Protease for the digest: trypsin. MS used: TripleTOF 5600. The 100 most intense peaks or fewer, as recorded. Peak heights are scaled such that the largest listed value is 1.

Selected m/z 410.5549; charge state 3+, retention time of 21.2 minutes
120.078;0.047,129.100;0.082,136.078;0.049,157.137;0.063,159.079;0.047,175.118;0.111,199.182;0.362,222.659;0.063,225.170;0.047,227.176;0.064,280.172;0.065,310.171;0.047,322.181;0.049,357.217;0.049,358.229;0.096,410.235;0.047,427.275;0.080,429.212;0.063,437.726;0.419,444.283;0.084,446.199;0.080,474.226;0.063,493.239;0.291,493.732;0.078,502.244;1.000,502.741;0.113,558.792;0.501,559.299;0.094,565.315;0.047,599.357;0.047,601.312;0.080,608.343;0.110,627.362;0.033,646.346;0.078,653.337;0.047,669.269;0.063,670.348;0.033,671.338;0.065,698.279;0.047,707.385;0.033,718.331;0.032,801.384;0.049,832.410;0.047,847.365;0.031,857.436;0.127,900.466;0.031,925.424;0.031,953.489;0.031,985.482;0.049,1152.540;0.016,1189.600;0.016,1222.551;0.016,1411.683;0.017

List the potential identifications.
LLEGEEDRLR
P(correct): 99%

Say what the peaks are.
  502.244 y8 2+
  558.792 y9 2+
  437.726 y7 2+
  199.182 a2
  493.239 y8-H2O 2+
  857.436 y7-NH3
  502.741 y8 2+ isotope
  175.118 y1
  559.299 y9 2+ isotope
  427.275 y3-NH3
  493.732 y8-NH3 2+
  280.172 y4 2+
  671.338 b6
  227.176 b2
  222.659 y3 2+
  429.212 y7-NH3 2+
  985.482 y8-H2O
  925.424 b8-NH3